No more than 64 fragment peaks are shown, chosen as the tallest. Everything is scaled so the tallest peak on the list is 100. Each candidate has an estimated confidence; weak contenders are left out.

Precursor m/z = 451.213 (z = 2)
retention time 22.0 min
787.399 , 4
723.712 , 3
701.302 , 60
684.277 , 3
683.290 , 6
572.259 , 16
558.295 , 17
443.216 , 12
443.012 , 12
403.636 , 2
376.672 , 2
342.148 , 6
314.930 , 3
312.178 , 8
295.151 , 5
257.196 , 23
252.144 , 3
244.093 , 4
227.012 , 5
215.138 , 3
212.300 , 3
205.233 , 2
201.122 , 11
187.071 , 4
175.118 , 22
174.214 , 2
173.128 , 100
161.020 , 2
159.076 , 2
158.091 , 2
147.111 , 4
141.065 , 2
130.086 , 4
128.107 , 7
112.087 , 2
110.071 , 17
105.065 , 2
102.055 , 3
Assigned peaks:
mz,ion
175.12,y1
312.18,y2
443.22,y3
572.26,y4
701.30,y5
201.12,b2
158.09,y1-NH3
295.15,y2-NH3
683.29,y5-H2O
684.28,y5-NH3
342.15,y5-H2O++
173.13,a2
102.06,imm(E)
110.07,imm(H)
112.09,imm(R-NH3)
Suggested sequence: SIEEMHR
Confidence: 99%
Intensity explained: 70%; Bonds covered: 5 of 6; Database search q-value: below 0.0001; From protein: GumN family protein (HMPREF9195_02336, A0AA87TDW6); Location: 224-230; Precursor neutral mass: 900.411 Da; Residues the ladder does not order: S1-I2

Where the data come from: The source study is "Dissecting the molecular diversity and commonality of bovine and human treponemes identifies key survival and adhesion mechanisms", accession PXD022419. Cleavage enzyme: trypsin. Instrument for these spectra: Q Exactive.